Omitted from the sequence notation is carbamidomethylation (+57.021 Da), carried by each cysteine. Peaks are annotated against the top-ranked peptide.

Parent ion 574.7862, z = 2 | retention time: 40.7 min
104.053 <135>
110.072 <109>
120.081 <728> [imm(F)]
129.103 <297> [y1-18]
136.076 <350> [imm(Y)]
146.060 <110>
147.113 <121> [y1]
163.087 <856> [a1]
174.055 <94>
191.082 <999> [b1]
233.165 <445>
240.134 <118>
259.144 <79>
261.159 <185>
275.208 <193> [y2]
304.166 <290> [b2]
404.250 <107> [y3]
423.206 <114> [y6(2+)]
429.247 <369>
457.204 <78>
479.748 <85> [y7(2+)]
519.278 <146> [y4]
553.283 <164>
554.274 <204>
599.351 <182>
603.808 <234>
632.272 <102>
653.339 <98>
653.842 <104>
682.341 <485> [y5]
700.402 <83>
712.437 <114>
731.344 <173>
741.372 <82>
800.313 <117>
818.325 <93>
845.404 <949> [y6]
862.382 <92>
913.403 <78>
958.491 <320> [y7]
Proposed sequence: [Carbamyl]-FLYYDEKK
Match probability: 99%
Mods: carbamylation on the N-terminus; Molecular formula: C55H77N11O16; Theoretical neutral mass: 1147.5550 Da; Intensity explained: 62%; Backbone bonds with an ion: 7 of 7; Protein: Hypoxia-inducible factor 1-alpha inhibitor (HIF1AN, Q9NWT6); Position in protein: 100-107; Organism: Homo sapiens

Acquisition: Biological source: Homo sapiens. Sample conditions: strain: HEK293T; medium: DMEM with 10% fetal calf serum and 2 mM glutamine; method: Q Exactive, HCD, label-free. The digest was prepared with trypsin. Method used for fragmentation: HCD.